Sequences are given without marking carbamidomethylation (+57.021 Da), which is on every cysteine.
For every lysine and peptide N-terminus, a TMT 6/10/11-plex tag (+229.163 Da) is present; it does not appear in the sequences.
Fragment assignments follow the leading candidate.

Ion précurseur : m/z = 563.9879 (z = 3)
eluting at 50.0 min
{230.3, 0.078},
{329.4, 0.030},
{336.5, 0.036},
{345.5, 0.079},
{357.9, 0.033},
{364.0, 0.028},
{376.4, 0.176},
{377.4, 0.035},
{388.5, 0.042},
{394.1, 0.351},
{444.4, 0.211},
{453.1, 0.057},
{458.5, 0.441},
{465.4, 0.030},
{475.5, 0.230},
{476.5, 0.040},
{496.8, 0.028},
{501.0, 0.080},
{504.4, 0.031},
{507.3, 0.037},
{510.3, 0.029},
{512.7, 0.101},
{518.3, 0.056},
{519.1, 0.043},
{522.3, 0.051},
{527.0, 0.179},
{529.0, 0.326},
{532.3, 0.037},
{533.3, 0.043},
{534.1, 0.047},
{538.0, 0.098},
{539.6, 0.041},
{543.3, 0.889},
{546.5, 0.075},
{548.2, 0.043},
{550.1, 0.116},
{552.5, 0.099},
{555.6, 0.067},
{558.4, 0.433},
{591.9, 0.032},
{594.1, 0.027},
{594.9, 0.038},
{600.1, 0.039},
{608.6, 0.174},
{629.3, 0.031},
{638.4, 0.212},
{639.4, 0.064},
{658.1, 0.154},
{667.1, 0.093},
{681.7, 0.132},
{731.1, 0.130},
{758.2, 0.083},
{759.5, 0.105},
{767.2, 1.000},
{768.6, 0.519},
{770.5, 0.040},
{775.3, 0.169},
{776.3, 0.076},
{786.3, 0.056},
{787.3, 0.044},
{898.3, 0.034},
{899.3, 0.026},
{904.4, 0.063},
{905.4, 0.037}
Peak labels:
458.5: b5^2
558.4: precursor-H2O^3
394.1: b4^2
475.5: y2
638.4: y3
527.0: b6^2
376.4: y1
608.6: b7^2
775.3: y4
658.1: b8^2
681.7: y8^2
776.3: y4 M+1
639.4: y3 M+1
388.5: y4^2
476.5: y2 M+1
377.4: y1 M+1
329.4: b1
510.3: y6^2
Best match: VWRDEHYVK (confident, 99%)
Elemental formula: C73[13C]8H122N18[15N]2O19
Bond coverage: 7 of 8

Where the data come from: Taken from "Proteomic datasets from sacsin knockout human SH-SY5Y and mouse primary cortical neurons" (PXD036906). The biological material was derived from Mus musculus. Enzymatic digestion was performed using trypsin. Fragmentation by CID. MS2 resolution: low (0.5 m/z tolerance).